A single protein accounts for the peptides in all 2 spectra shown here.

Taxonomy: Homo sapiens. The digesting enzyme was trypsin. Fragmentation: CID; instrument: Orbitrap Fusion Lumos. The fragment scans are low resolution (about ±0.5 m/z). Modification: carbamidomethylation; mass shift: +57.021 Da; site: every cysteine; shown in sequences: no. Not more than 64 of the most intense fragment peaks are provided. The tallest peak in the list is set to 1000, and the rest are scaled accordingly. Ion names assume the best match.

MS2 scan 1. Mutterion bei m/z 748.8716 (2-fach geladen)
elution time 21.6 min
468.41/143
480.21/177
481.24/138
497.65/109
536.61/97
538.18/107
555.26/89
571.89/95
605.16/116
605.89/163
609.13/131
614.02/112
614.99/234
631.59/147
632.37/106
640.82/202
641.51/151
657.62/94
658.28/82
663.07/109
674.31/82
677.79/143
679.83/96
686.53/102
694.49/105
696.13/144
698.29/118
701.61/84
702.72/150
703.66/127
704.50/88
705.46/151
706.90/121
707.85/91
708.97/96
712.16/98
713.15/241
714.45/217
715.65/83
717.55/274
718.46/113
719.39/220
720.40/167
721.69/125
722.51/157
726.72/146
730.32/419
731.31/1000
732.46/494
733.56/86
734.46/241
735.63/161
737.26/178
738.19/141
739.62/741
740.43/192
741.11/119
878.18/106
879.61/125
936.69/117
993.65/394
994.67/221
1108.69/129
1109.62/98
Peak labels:
y5	631.59
y7 +FT	879.61
y8 +G	936.69
y9 +G	993.65
y10 +D	1108.69
precursor-H2O²⁺	739.62
y9 M+1	994.67
y10 M+1	1109.62
Putative IDs:
1. SEATDGGFTSQIRK, probability 0.99

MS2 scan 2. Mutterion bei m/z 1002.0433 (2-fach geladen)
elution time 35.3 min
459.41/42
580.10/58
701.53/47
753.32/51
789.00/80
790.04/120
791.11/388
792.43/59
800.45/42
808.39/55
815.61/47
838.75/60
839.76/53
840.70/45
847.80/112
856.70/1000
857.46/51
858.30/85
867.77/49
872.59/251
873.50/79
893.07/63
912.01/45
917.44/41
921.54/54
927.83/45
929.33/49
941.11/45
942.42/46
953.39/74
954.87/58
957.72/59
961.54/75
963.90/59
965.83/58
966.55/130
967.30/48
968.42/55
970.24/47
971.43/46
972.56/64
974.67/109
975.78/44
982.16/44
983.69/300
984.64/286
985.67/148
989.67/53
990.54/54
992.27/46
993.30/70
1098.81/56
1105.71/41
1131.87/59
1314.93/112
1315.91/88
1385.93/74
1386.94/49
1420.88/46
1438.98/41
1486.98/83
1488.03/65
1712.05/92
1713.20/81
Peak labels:
y4	459.41
y6 +EL	701.53
y7 +N	815.61
y8 +G	872.59
y9 +I	985.67
y10 +L	1098.81
y12 +SE	1314.93
y13 +A	1385.93
y14 +T	1486.98
y16 +PQ	1712.05
y16²⁺	856.70
y16-H2O²⁺	847.80
a9	990.54
precursor-H2O²⁺	993.30
y8 M+1	873.50
y12 M+1	1315.91
y13 M+1	1386.94
y14 M+1	1488.03
y16 M+1	1713.20
Putative IDs:
1. YQPQTASELIGNELAIKK, probability 0.99

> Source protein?
ATPase family AAA domain-containing protein 5 (ATAD5, Q96QE3).